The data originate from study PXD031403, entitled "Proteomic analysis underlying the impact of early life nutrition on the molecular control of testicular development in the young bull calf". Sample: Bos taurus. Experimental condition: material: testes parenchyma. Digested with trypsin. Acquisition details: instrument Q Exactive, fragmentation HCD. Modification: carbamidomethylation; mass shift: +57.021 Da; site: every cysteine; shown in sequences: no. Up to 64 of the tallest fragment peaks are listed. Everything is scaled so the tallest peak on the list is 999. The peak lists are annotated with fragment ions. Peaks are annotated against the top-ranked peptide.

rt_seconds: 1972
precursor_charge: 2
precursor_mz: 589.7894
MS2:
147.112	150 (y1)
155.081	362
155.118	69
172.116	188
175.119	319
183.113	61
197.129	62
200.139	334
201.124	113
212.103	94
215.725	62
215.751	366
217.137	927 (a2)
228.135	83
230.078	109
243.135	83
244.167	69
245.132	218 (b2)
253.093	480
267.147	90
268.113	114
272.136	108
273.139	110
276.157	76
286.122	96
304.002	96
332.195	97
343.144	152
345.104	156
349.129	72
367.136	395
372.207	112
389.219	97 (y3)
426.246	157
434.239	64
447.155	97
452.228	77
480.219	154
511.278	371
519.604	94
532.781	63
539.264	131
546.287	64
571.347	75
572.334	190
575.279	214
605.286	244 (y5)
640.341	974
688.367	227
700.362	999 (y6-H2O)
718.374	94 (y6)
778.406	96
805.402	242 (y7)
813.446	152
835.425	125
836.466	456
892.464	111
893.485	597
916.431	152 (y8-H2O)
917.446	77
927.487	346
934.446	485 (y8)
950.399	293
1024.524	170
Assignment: MIESITDNQK
Chance of being right: 0.99
Lower-ranked matches: -
Elemental formula: C48H83N13O19S; Theoretical neutral mass: 1177.5649 Da; Precursor error: -0.5 ppm; Bonds covered: 6 of 9; Species: Bos taurus; Measured neutral mass: 1177.564 Da